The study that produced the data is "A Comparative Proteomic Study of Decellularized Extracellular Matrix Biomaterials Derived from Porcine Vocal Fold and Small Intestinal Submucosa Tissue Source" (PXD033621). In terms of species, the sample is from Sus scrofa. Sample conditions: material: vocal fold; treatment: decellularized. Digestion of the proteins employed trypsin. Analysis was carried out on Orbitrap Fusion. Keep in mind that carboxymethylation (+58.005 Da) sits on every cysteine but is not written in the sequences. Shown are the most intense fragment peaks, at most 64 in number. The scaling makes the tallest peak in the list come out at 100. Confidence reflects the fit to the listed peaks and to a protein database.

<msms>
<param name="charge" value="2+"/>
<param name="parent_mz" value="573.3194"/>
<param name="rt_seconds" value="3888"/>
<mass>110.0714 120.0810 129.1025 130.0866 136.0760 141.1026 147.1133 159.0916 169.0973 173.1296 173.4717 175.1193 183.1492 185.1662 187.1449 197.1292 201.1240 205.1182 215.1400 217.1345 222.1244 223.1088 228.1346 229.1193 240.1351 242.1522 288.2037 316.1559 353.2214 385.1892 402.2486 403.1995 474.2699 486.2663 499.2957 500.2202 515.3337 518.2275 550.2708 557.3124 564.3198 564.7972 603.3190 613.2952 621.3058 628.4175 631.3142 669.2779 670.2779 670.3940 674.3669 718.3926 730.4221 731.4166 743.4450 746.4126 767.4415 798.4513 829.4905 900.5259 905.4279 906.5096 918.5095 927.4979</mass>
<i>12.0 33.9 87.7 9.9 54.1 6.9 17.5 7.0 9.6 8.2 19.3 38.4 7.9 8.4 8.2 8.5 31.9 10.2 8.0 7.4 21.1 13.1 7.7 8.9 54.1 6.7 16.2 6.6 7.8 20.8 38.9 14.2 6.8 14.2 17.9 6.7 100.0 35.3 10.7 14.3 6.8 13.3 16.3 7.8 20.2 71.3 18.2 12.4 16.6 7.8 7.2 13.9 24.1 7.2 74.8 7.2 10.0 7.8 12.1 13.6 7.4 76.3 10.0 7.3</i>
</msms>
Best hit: (pyro)-QKYDIINLR
Match confidence: 99%
Calculated mass: 1144.6241 Da | Precursor error: +0.2 ppm | Share of listed intensity explained: 59% | Bond coverage: 7 of 8 | Protein: Troponin T, fast skeletal muscle (TNNT3, Q75NG9) | Neutral mass: 1144.624 Da | Stretches of unproven order: Q1-K2
Assignments: [(175.1193, "y1"), (288.2037, "y2"), (402.2486, "y3"), (515.3337, "y4"), (628.4175, "y5"), (743.4450, "y6"), (906.5096, "y7"), (240.1351, "b2"), (403.1995, "b3"), (518.2275, "b4"), (631.3142, "b5"), (316.1559, "b5++"), (486.2663, "b8++"), (222.1244, "b2-H2O"), (223.1088, "b2-NH3"), (385.1892, "b3-H2O"), (500.2202, "b4-H2O"), (613.2952, "b5-H2O"), (603.3190, "a5"), (564.3198, "precursor-H2O++"), (201.1240, "int. DI-CO"), (228.1346, "int. IN"), (229.1193, "int. DI"), (136.0760, "Y immonium")]